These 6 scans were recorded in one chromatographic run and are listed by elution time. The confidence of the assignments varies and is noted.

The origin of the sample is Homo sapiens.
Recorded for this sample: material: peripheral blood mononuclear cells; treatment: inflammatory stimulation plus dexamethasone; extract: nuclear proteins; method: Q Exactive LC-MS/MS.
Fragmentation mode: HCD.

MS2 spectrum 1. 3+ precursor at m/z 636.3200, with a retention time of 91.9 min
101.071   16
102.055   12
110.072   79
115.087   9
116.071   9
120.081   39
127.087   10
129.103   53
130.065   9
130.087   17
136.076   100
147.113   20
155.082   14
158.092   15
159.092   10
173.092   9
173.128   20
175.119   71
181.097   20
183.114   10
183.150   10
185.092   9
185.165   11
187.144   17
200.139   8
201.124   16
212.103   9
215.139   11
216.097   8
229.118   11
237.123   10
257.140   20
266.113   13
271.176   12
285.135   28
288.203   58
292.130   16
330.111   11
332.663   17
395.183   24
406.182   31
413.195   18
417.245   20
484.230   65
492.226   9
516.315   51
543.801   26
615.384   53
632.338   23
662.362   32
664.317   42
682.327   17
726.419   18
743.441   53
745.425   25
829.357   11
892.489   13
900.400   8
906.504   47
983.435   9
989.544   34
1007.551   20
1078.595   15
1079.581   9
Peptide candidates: {"HFQAPTM[+15.9949]ATYQVVELR": "very strong, 99%"}
Formula: C85H131N23O25S
Precursor mass error: -1.3 ppm
Intensity explained: 71%
Protein: SUN domain-containing protein 2 (SUN2, Q9UH99)
Protein's organism: Homo sapiens
Order not fixed by the main ion series: H1-F2, P5-T6
What each peak is:
101.071   16 <immonium Q>
102.055   12 <immonium E>
110.072   79 <immonium H>
115.087   9 <?>
116.071   9 <?>
120.081   39 <immonium F>
127.087   10 <?>
129.103   53 <?>
130.065   9 <?>
130.087   17 <?>
136.076   100 <immonium Y>
147.113   20 <?>
155.082   14 <int. AT-18>
158.092   15 <y1-17>
159.092   10 <?>
173.092   9 <int. AT>
173.128   20 <?>
175.119   71 <y1>
181.097   20 <?>
183.114   10 <?>
183.150   10 <?>
185.092   9 <?>
185.165   11 <?>
187.144   17 <?>
200.139   8 <?>
201.124   16 <int. VE-28>
212.103   9 <?>
215.139   11 <?>
216.097   8 <?>
229.118   11 <int. VE>
237.123   10 <?>
257.140   20 <a2>
266.113   13 <?>
271.176   12 <y2-17>
285.135   28 <b2>
288.203   58 <y2>
292.130   16 <int. YQ>
330.111   11 <?>
332.663   17 <b6-18(2+)>
395.183   24 <b3-18>
406.182   31 <b7-18(2+)>
413.195   18 <b3>
417.245   20 <y3>
484.230   65 <b4>
492.226   9 <b9-18(2+)>
516.315   51 <y4>
543.801   26 <?>
615.384   53 <y5>
632.338   23 <?>
662.362   32 <?>
664.317   42 <b6-18>
682.327   17 <b6>
726.419   18 <y6-17>
743.441   53 <y6>
745.425   25 <?>
829.357   11 <b7>
892.489   13 <?>
900.400   8 <b8>
906.504   47 <y7>
983.435   9 <b9-18>
989.544   34 <y8-18>
1007.551   20 <y8>
1078.595   15 <y9>
1079.581   9 <?>

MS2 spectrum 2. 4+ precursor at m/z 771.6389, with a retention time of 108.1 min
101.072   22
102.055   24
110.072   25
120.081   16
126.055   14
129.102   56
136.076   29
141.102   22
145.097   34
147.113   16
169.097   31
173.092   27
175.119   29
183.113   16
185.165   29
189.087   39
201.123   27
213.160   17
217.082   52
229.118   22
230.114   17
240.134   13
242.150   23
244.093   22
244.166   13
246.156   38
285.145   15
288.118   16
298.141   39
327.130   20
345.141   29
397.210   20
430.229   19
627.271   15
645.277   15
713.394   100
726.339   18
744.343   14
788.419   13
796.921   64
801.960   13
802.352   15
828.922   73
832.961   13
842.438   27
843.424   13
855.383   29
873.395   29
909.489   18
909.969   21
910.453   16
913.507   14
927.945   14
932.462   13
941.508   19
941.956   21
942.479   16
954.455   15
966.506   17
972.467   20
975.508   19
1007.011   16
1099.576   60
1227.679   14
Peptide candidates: {"TAGAGTGEVEVVIQDPM[+15.9949]GQKGTVEPQLEAR": "very strong, 99%"}
Formula: C129H215N37O48S
Precursor mass error: +0.8 ppm
Intensity explained: 48%
Protein: Filamin-A (FLNA, P21333)
Protein's organism: Homo sapiens
Order not fixed by the main ion series: T1-A2, A4-E8, V9-E10, I13-D15, P16-Q19, G21-T22, P25-E28
What each peak is:
101.072   22 <immonium Q>
102.055   24 <immonium E>
110.072   25 <?>
120.081   16 <?>
126.055   14 <?>
129.102   56 <?>
136.076   29 <?>
141.102   22 <?>
145.097   34 <a2>
147.113   16 <?>
169.097   31 <?>
173.092   27 <b2>
175.119   29 <y1>
183.113   16 <?>
185.165   29 <?>
189.087   39 <?>
201.123   27 <?>
213.160   17 <?>
217.082   52 <?>
229.118   22 <?>
230.114   17 <b3>
240.134   13 <?>
242.150   23 <?>
244.093   22 <?>
244.166   13 <?>
246.156   38 <y2>
285.145   15 <?>
288.118   16 <int. TGE>
298.141   39 <?>
327.130   20 <?>
345.141   29 <int. GTGE>
397.210   20 <?>
430.229   19 <?>
627.271   15 <b8-18>
645.277   15 <b8>
713.394   100 <y6>
726.339   18 <b9-18>
744.343   14 <?>
788.419   13 <?>
796.921   64 <y15-64(2+)>
801.960   13 <?>
802.352   15 <?>
828.922   73 <y15(2+)>
832.961   13 <?>
842.438   27 <y7>
843.424   13 <?>
855.383   29 <b10-18>
873.395   29 <b10>
909.489   18 <?>
909.969   21 <?>
910.453   16 <?>
913.507   14 <?>
927.945   14 <?>
932.462   13 <?>
941.508   19 <y8>
941.956   21 <y17-17(2+)>
942.479   16 <?>
954.455   15 <b11-18>
966.506   17 <?>
972.467   20 <b11>
975.508   19 <?>
1007.011   16 <y18(2+)>
1099.576   60 <y10>
1227.679   14 <y11>

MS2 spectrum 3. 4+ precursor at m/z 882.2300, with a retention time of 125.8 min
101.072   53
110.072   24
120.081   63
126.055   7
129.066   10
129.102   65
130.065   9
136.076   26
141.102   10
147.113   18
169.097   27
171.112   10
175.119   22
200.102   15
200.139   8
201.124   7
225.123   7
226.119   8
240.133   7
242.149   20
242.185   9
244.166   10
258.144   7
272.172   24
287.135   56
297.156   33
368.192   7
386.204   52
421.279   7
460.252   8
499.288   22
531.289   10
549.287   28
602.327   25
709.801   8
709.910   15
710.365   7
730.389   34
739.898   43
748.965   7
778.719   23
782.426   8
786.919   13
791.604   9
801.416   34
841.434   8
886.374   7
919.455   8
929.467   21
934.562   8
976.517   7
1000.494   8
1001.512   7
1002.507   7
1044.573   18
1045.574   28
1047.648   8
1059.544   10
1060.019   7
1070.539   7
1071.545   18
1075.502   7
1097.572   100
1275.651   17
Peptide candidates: {"SAQVIKPPLIFVDPNRSPAGPAATPAQAQAASTPR with an M+1 precursor": "strong, 85%", "none of these": "very weak, 15%"}
Formula: C156H254N46O47
Intensity explained: 60%
Protein: Treacle protein (TCOF1, Q13428)
Protein's organism: Homo sapiens
Order not fixed by the main ion series: S1-Q3, K6-L9, F11-G20, P21-T24, P25-A26, S32-T33
What each peak is:
101.072   53 <immonium Q>
110.072   24 <?>
120.081   63 <immonium F>
126.055   7 <?>
129.066   10 <int. AG>
129.102   65 <?>
130.065   9 <?>
136.076   26 <?>
141.102   10 <int. PA-28>
147.113   18 <?>
169.097   27 <int. PA>
171.112   10 <?>
175.119   22 <y1>
200.102   15 <int. AQ>
200.139   8 <?>
201.124   7 <?>
225.123   7 <?>
226.119   8 <int. PAG>
240.133   7 <int. PAA>
242.149   20 <?>
242.185   9 <int. IK>
244.166   10 <?>
258.144   7 <?>
272.172   24 <y2>
287.135   56 <b3>
297.156   33 <int. PAQ>
368.192   7 <b4-18>
386.204   52 <b4>
421.279   7 <int. PPLI>
460.252   8 <y4>
499.288   22 <b5>
531.289   10 <y5>
549.287   28 <y11(2+)>
602.327   25 <y6>
709.801   8 <?>
709.910   15 <?>
710.365   7 <y15-18(2+)>
730.389   34 <y7>
739.898   43 <?>
748.965   7 <?>
778.719   23 <?>
782.426   8 <?>
786.919   13 <?>
791.604   9 <?>
801.416   34 <y8>
841.434   8 <?>
886.374   7 <?>
919.455   8 <?>
929.467   21 <y9>
934.562   8 <b9>
976.517   7 <?>
1000.494   8 <?>
1001.512   7 <y21-18(2+)>
1002.507   7 <?>
1044.573   18 <b20(2+)>
1045.574   28 <?>
1047.648   8 <b10>
1059.544   10 <?>
1060.019   7 <?>
1070.539   7 <?>
1071.545   18 <?>
1075.502   7 <?>
1097.572   100 <y11>
1275.651   17 <?>

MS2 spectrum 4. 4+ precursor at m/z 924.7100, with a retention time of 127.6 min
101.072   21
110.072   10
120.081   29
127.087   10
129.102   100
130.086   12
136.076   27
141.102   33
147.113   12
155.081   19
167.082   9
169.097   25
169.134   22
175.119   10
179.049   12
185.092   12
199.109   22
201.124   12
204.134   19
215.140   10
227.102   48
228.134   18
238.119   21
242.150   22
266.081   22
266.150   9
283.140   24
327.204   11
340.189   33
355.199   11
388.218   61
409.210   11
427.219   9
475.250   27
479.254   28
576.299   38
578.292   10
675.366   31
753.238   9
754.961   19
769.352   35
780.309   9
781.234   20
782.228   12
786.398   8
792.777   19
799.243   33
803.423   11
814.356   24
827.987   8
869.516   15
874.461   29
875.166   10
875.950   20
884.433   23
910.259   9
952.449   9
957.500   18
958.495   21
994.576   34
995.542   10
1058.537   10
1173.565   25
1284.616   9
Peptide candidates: {"LGRERLGSFGSITRQQEGEASSQDMTAQVTSPSGK": "strong, 90%"}
Formula: C151H251N49O57S
Precursor mass error: +3.8 ppm
Intensity explained: 36%
Protein: Filamin-C (FLNC, Q14315)
Protein's organism: Homo sapiens
Order not fixed by the main ion series: L1-T26, P32-S33
What each peak is:
101.072   21 <immonium Q>
110.072   10 <?>
120.081   29 <immonium F>
127.087   10 <?>
129.102   100 <y1-18>
130.086   12 <y1-17>
136.076   27 <?>
141.102   33 <?>
147.113   12 <y1>
155.081   19 <?>
167.082   9 <?>
169.097   25 <?>
169.134   22 <?>
175.119   10 <?>
179.049   12 <?>
185.092   12 <?>
199.109   22 <?>
201.124   12 <?>
204.134   19 <y2>
215.140   10 <?>
227.102   48 <?>
228.134   18 <?>
238.119   21 <?>
242.150   22 <?>
266.081   22 <?>
266.150   9 <?>
283.140   24 <?>
327.204   11 <?>
340.189   33 <?>
355.199   11 <?>
388.218   61 <y4>
409.210   11 <?>
427.219   9 <?>
475.250   27 <y5>
479.254   28 <y10-18(2+)>
576.299   38 <y6>
578.292   10 <?>
675.366   31 <y7>
753.238   9 <?>
754.961   19 <?>
769.352   35 <?>
780.309   9 <?>
781.234   20 <?>
782.228   12 <?>
786.398   8 <y8-17>
792.777   19 <?>
799.243   33 <?>
803.423   11 <y8>
814.356   24 <?>
827.987   8 <?>
869.516   15 <?>
874.461   29 <y9>
875.166   10 <?>
875.950   20 <?>
884.433   23 <?>
910.259   9 <?>
952.449   9 <?>
957.500   18 <y10-18>
958.495   21 <y10-18 isotope>
994.576   34 <?>
995.542   10 <?>
1058.537   10 <?>
1173.565   25 <?>
1284.616   9 <?>

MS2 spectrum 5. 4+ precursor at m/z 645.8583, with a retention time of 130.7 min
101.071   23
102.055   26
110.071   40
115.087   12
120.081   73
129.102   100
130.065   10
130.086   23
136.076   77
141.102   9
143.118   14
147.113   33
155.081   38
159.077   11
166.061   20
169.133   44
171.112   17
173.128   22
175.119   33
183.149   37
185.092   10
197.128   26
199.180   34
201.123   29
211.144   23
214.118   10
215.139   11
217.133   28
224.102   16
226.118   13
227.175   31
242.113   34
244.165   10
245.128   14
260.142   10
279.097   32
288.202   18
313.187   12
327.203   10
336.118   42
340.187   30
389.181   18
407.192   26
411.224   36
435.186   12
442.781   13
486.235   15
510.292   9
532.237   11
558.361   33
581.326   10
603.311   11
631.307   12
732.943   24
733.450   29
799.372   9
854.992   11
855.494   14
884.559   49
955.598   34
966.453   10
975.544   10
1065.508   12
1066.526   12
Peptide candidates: {"YDGVPVPGSPFPLEAVAPTKPSKVK": "strong, 90%"}
Formula: C121H190N28O34
Precursor mass error: +1.6 ppm
Intensity explained: 58%
Protein: Filamin-A (FLNA, P21333)
Protein's organism: Homo sapiens
Order not fixed by the main ion series: Y1-D2, P7-S9, P10-F11, P12-V16, P18-K20, P21-V24
What each peak is:
101.071   23 <?>
102.055   26 <immonium E>
110.071   40 <?>
115.087   12 <?>
120.081   73 <immonium F>
129.102   100 <y1-18>
130.065   10 <?>
130.086   23 <y1-17>
136.076   77 <immonium Y>
141.102   9 <?>
143.118   14 <?>
147.113   33 <y1>
155.081   38 <?>
159.077   11 <?>
166.061   20 <?>
169.133   44 <?>
171.112   17 <?>
173.128   22 <?>
175.119   33 <?>
183.149   37 <?>
185.092   10 <?>
197.128   26 <?>
199.180   34 <?>
201.123   29 <?>
211.144   23 <?>
214.118   10 <?>
215.139   11 <?>
217.133   28 <?>
224.102   16 <int. PGS-18>
226.118   13 <?>
227.175   31 <?>
242.113   34 <int. PGS>
244.165   10 <?>
245.128   14 <?>
260.142   10 <?>
279.097   32 <b2>
288.202   18 <?>
313.187   12 <int. KPS>
327.203   10 <int. PTK>
336.118   42 <b3>
340.187   30 <int. PLE>
389.181   18 <int. GSPF>
407.192   26 <a4>
411.224   36 <int. PLEA>
435.186   12 <b4>
442.781   13 <y8(2+)>
486.235   15 <int. PGSPF>
510.292   9 <int. PLEAV>
532.237   11 <b5>
558.361   33 <y5>
581.326   10 <int. PLEAVA>
603.311   11 <a6>
631.307   12 <b6>
732.943   24 <y14(2+)>
733.450   29 <y14(2+) isotope>
799.372   9 <?>
854.992   11 <y16(2+)>
855.494   14 <y16(2+) isotope>
884.559   49 <y8>
955.598   34 <y9>
966.453   10 <?>
975.544   10 <y19(2+)>
1065.508   12 <?>
1066.526   12 <?>

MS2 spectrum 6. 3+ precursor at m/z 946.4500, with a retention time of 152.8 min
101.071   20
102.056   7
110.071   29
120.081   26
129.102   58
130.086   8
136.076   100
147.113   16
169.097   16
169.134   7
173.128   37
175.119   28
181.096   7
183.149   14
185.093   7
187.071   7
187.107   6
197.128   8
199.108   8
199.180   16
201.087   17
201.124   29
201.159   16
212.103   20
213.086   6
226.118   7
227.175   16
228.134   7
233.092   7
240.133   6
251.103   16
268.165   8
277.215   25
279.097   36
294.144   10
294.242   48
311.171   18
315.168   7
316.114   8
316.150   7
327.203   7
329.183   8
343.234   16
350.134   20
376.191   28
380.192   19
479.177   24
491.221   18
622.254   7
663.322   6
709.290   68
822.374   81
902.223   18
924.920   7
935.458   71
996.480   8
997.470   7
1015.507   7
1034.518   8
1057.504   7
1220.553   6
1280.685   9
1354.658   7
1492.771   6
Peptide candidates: {"YDAEISQIHQSVTDTNVILSMDNSR with an M+1 precursor": "weak, 60%", "YDAEISQ[+0.9840]IHQSVTDTNVILSMDNSR": "very weak, 10%", "YDAEISQIHQ[+0.9840]SVTDTNVILSMDNSR": "very weak, 10%", "YDAEISQIHQSVTDTN[+0.9840]VILSMDNSR": "very weak, 10%"}
Protein: Keratin, type II cytoskeletal 2 epidermal (KRT2, P35908)
Protein's organism: Homo sapiens
What each peak is for the leading candidate:
101.071   20 <immonium Q>
102.056   7 <immonium E>
110.071   29 <immonium H>
120.081   26 <?>
129.102   58 <?>
130.086   8 <?>
136.076   100 <immonium Y>
147.113   16 <?>
169.097   16 <int. SV-18>
169.134   7 <?>
173.128   37 <int. IS-28>
175.119   28 <y1>
181.096   7 <?>
183.149   14 <?>
185.093   7 <?>
187.071   7 <int. DA>
187.107   6 <int. SV>
197.128   8 <?>
199.108   8 <?>
199.180   16 <int. IL-28>
201.087   17 <int. AE>
201.124   29 <int. IS>
201.159   16 <?>
212.103   20 <?>
213.086   6 <?>
226.118   7 <?>
227.175   16 <int. IL>
228.134   7 <?>
233.092   7 <?>
240.133   6 <?>
251.103   16 <a2>
268.165   8 <?>
277.215   25 <?>
279.097   36 <b2>
294.144   10 <?>
294.242   48 <?>
311.171   18 <int. ISQ-18>
315.168   7 <int. QSV>
316.114   8 <int. DAE>
316.150   7 <int. VTD>
327.203   7 <int. NVI>
329.183   8 <int. ISQ>
343.234   16 <?>
350.134   20 <b3>
376.191   28 <y3>
380.192   19 <?>
479.177   24 <b4>
491.221   18 <y4>
622.254   7 <y5>
663.322   6 <?>
709.290   68 <y6>
822.374   81 <y7>
902.223   18 <?>
924.920   7 <?>
935.458   71 <y8>
996.480   8 <?>
997.470   7 <?>
1015.507   7 <y18(2+)>
1034.518   8 <y9>
1057.504   7 <b9>
1220.553   6 <?>
1280.685   9 <?>
1354.658   7 <?>
1492.771   6 <?>